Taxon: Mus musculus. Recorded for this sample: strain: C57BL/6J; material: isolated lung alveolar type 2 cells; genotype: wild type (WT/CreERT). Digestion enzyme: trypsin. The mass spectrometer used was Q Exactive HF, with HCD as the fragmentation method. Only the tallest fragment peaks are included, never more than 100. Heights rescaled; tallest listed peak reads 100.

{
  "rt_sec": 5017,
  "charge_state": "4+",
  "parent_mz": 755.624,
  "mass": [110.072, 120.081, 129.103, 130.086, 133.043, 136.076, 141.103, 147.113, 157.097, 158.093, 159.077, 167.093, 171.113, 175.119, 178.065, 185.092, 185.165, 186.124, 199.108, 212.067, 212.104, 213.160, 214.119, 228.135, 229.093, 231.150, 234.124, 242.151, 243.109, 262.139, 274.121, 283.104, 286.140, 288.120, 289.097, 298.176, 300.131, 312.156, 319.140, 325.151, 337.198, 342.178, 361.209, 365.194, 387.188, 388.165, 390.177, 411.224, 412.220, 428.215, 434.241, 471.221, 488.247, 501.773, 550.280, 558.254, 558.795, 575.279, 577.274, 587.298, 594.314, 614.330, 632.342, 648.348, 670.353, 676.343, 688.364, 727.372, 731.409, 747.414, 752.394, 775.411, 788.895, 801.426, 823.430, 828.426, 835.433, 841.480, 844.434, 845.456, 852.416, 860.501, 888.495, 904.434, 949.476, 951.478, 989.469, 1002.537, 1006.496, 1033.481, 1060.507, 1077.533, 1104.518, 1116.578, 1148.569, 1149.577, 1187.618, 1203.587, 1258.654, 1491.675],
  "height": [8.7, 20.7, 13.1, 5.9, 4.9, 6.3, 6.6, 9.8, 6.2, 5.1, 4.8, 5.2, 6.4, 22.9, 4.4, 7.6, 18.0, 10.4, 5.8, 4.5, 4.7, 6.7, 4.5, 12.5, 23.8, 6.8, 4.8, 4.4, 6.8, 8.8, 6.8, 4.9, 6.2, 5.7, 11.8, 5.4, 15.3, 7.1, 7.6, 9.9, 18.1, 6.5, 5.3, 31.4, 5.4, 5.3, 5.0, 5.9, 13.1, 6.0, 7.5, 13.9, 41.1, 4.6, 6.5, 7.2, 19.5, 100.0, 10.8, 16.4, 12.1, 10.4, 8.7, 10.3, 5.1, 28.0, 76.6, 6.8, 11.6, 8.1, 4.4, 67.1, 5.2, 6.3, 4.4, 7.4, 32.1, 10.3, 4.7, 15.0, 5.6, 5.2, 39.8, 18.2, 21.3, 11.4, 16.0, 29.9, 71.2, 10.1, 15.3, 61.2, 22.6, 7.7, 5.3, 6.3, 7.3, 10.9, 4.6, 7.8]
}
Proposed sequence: K[Carbamidomethyl]TFPTVNPSTGEVIC[Carbamidomethyl]QVAEGNKEDVDK
Reliability: about even, 60%
Also possible: [Carbamidomethyl]-KTFPTVNPSTGEVIC[Carbamidomethyl]QVAEGNKEDVDK, less likely, 25%
Protein match: Aldehyde dehydrogenase, mitochondrial (Aldh2, P47738) | Species: Mus musculus
Assigned peaks (top candidate): 120.081 -> imm(F) | 129.103 -> y1-H2O | 130.086 -> y1-NH3 | 133.043 -> imm(C(cam)) | 147.113 -> y1 | 262.139 -> y2 | 361.209 -> y3 | 434.241 -> b3 | 614.330 -> b5-H2O | 632.342 -> b5 | 731.409 -> b6 | 828.426 -> b7-NH3 | 845.456 -> b7 | 852.416 -> y15 2+ | 904.434 -> y8 | 949.476 -> b17-H2O 2+ | 1033.481 -> y9 | 1104.518 -> y10 | 1187.618 -> b11 | 1203.587 -> y11 | 1491.675 -> y13